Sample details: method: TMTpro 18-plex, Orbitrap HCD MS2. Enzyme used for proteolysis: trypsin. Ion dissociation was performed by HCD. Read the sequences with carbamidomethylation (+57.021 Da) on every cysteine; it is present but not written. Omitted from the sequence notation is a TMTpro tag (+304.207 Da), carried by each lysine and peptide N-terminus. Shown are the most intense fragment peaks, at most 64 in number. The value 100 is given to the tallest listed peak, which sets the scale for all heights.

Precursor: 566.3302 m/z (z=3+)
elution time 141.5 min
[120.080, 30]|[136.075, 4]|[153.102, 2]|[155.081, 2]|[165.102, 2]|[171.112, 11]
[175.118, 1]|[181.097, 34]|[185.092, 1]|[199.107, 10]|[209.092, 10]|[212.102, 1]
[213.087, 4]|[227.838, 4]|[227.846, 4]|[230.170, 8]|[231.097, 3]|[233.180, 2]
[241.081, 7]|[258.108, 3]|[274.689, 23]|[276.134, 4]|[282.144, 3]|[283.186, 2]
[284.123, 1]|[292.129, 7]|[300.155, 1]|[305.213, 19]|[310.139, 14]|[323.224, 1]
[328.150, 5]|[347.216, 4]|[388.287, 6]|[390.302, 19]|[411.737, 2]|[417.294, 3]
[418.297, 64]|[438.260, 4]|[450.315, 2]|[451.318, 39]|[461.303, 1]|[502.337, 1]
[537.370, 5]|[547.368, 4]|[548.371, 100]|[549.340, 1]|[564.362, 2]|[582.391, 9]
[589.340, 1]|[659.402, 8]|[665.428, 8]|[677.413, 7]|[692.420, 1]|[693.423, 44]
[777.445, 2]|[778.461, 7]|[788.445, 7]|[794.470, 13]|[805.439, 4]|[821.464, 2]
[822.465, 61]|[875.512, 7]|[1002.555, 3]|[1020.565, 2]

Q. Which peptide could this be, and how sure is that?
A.
* IFQEPTEPK [high]

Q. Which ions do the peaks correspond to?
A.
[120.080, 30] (imm. F)|[136.075, 4] (n/a)|[153.102, 2] (n/a)|[155.081, 2] (n/a)|[165.102, 2] (n/a)|[171.112, 11] (internal PT-CO)
[175.118, 1] (n/a)|[181.097, 34] (internal PT-H2O)|[185.092, 1] (n/a)|[199.107, 10] (internal PT)|[209.092, 10] (n/a)|[212.102, 1] (n/a)
[213.087, 4] (internal TE-H2O)|[227.838, 4] (n/a)|[227.846, 4] (n/a)|[230.170, 8] (n/a)|[231.097, 3] (internal TE)|[233.180, 2] (n/a)
[241.081, 7] (n/a)|[258.108, 3] (internal QE)|[274.689, 23] (y2++)|[276.134, 4] (internal FQ)|[282.144, 3] (n/a)|[283.186, 2] (n/a)
[284.123, 1] (n/a)|[292.129, 7] (n/a)|[300.155, 1] (n/a)|[305.213, 19] (whole tag)|[310.139, 14] (internal EPT-H2O)|[323.224, 1] (n/a)
[328.150, 5] (internal EPT)|[347.216, 4] (n/a)|[388.287, 6] (n/a)|[390.302, 19] (a1)|[411.737, 2] (n/a)|[417.294, 3] (n/a)
[418.297, 64] (b1)|[438.260, 4] (y5++)|[450.315, 2] (n/a)|[451.318, 39] (y1)|[461.303, 1] (n/a)|[502.337, 1] (n/a)
[537.370, 5] (a2)|[547.368, 4] (n/a)|[548.371, 100] (y2)|[549.340, 1] (n/a)|[564.362, 2] (n/a)|[582.391, 9] (n/a)
[589.340, 1] (n/a)|[659.402, 8] (y3-H2O)|[665.428, 8] (a3)|[677.413, 7] (y3)|[692.420, 1] (n/a)|[693.423, 44] (b3)
[777.445, 2] (n/a)|[778.461, 7] (y4)|[788.445, 7] (n/a)|[794.470, 13] (a4)|[805.439, 4] (b4-NH3)|[821.464, 2] (n/a)
[822.465, 61] (b4)|[875.512, 7] (y5)|[1002.555, 3] (b6-H2O)|[1020.565, 2] (b6)

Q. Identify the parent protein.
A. Ribonucleoside-diphosphate reductase subunit M2 (RRM2, P31350), residues 51 to 59.

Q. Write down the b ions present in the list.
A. b1, b3, b4 and b6.

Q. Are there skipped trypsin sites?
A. Zero.

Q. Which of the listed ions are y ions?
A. y1, y2, y3, y4 and y5.